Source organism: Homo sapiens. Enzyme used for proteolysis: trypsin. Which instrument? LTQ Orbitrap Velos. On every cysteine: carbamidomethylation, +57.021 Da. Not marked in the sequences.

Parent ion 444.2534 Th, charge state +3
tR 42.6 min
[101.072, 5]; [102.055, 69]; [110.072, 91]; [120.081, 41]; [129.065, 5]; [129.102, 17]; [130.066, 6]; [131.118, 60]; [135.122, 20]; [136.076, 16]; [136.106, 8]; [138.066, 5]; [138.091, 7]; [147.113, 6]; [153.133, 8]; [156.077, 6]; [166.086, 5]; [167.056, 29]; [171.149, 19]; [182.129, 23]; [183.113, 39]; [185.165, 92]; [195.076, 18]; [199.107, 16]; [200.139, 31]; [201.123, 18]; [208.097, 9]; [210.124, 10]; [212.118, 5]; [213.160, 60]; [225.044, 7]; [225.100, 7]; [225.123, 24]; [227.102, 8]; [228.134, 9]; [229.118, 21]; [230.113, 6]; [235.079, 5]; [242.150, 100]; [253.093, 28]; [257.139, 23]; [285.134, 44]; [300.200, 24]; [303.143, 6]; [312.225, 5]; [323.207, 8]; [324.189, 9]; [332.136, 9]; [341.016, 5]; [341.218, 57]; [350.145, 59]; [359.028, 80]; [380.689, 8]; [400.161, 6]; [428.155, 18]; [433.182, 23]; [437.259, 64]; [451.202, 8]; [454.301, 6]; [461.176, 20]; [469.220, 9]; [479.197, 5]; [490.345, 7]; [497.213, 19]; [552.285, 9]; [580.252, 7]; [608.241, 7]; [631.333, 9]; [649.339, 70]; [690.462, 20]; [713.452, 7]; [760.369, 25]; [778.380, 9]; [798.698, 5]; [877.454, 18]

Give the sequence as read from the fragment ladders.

A precursor at m/z 444.2534 with charge 3+ means a neutral mass of 1329.738 Da.

Reading the y ions from the C-terminus, with water plus a proton (19.018) as the start:
y1 153.133: +134.115 = K(+6.02)
y2 300.200: +147.067 = F
y3 437.259: +137.059 = H
y4 552.285: +115.026 = D
y5 649.339: +97.054 = P
y6 778.380: +129.041 = E
y7 877.454: +99.074 = V
MH+ - last y ion: 453.29 = an open gap

b series, reading in from the N-terminus, initial value a proton (1.007):
b2 242.150: +241.143 = a gap consistent with L/I + Q
b3 341.218: +99.068 = V
b4 454.301: +113.083 = L/I

From these steps alone: [gap 241.143]VLVEPDHFK(+6.02). Any L could be I.

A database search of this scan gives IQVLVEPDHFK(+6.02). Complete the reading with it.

241.143 Da is IQ, whose residues add up to 241.143.
Its calculated mass is 1329.739 Da, and the precursor gives 1329.738.

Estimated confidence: secure, 99%
Interpreted peaks: 153.13 [y(1) +K(+6.02)], 300.20 [y(2) +F], 437.26 [y(3) +H], 552.29 [y(4) +D], 649.34 [y(5) +P], 778.38 [y(6) +E], 877.45 [y(7) +V], 242.15 [b(2) +IQ], 341.22 [b(3) +V], 454.30 [b(4) +L], 135.12 [y(1)-H2O], 136.11 [y(1)-NH3], 631.33 [y(5)-H2O], 760.37 [y(6)-H2O], 380.69 [y(6)-H2O(2+)], 225.12 [b(2)-NH3], 323.21 [b(3)-H2O], 324.19 [b(3)-NH3], 350.15 [int. PDH], 400.16 [int. DHF], 497.21 [int. PDHF], 101.07 [imm Q], 102.06 [imm E], 110.07 [imm H], 120.08 [imm F]